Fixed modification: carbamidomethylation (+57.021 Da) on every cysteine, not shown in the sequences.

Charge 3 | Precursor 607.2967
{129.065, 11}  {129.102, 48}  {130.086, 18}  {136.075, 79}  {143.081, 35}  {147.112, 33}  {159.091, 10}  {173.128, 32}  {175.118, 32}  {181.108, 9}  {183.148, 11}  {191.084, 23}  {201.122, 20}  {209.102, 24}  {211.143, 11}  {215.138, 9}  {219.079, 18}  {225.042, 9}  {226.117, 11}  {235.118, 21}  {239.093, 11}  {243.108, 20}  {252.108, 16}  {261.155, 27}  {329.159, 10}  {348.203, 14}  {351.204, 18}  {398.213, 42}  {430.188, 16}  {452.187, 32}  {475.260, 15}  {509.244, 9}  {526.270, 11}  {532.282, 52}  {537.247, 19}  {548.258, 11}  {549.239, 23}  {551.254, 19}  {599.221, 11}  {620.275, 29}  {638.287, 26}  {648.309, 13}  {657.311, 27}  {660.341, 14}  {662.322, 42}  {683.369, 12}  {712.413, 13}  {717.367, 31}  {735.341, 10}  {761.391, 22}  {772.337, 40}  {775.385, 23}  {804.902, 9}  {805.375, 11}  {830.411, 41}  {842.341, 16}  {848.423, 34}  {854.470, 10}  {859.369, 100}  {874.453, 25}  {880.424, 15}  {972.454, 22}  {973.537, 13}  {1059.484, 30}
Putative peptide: LPHAGGEVSLSDMQHNK
Estimated confidence: firm
Modified residues: none; Calculated monoisotopic mass: 1818.8683 Da; Mass error: -0.0 ppm; Share of listed intensity explained: 55%; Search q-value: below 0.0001; Protein match: Cystatin-B (LOC115570104, A0A671WCN9); Organism: Sparus aurata; Precursor neutral mass: 1818.868 Da; Residues whose order the peaks leave open: L1-P2, A4-E7
Marked peaks: AG internal at 129.065; y1-H2O at 129.102; y1-NH3 at 130.086; y1 at 147.112; SL-CO internal at 173.128; HA-CO internal at 181.108; a2 at 183.148; SL internal at 201.122; HA internal at 209.102; b2 at 211.143; PH internal at 235.118; HN internal at 252.108; y2 at 261.155; y5++ at 329.159; b3 at 348.203; y3 at 398.213; y7++ at 430.188; y4-NH3 at 509.244; y4 at 526.270; y15+++ at 537.247; PHAGGE internal at 549.239; y5 at 657.311; b7 at 662.322; b8 at 761.391; y6 at 772.337; y15++ at 805.375; b9-H2O at 830.411; y7-NH3 at 842.341; b9 at 848.423; y7 at 859.369; y8 at 972.454; y9 at 1059.484

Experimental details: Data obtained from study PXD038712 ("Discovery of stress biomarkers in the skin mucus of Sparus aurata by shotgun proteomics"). Source species: Sparus aurata. Gilthead seabream were exposed to mild and more intense levels of different stressors (overcrowding, repeated net-handling, hypoxia) in triplicate tanks, with four fish per tank sampled. Skin mucus proteomes were profiled by shotgun proteomics to find minimally invasive stress biomarkers and stress-related pathway changes. Recorded for this sample: material: skin mucus; treatment: hypoxia. Enzyme: trypsin. Spectrometer: Q Exactive.